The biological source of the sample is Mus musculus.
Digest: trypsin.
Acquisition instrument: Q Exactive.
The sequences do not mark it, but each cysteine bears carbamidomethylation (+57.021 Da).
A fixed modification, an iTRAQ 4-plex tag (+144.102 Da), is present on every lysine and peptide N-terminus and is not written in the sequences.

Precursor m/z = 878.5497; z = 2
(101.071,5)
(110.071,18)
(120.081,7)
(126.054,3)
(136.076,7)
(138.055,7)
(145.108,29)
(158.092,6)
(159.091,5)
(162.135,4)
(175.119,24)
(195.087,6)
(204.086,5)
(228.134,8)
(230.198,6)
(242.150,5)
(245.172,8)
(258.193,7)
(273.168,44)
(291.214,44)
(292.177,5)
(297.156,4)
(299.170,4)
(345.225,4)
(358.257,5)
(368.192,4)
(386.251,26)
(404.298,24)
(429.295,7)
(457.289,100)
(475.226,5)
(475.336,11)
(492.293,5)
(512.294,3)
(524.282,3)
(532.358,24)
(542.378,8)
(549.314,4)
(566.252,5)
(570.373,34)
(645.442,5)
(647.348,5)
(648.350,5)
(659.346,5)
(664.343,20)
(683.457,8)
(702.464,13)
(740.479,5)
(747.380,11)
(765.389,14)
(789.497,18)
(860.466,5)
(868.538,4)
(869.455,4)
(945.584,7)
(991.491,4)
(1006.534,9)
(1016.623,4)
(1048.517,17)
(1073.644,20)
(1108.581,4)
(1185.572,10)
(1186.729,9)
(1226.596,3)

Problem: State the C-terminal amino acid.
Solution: K, that is, lysine.

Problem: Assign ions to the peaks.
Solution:
101.071	immonium Q
145.108	cleaved tag
228.134	internal AGV
242.150	internal IGA
245.172	a(1)
273.168	b(1)
291.214	y(1)
299.170	internal IGAG
358.257	a(2)
386.251	b(2)
404.298	y(2)
429.295	a(3)
457.289	b(3)
475.336	y(3)
532.358	y(4)
542.378	a(4)
570.373	b(4)
645.442	y(5)
683.457	b(5)
702.464	y(6)
740.479	b(6)
789.497	y(7)
868.538	b(8)
945.584	y(9)
1016.623	y(10)
1073.644	y(11)
1186.729	y(12)

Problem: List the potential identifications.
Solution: QIAIIGAGVSGLGAIK - very high, 99%

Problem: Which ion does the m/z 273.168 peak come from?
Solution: m/z 273.168 is identified as b(1), representing the first residue (Q), charge 1+.

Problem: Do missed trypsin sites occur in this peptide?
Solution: It has none.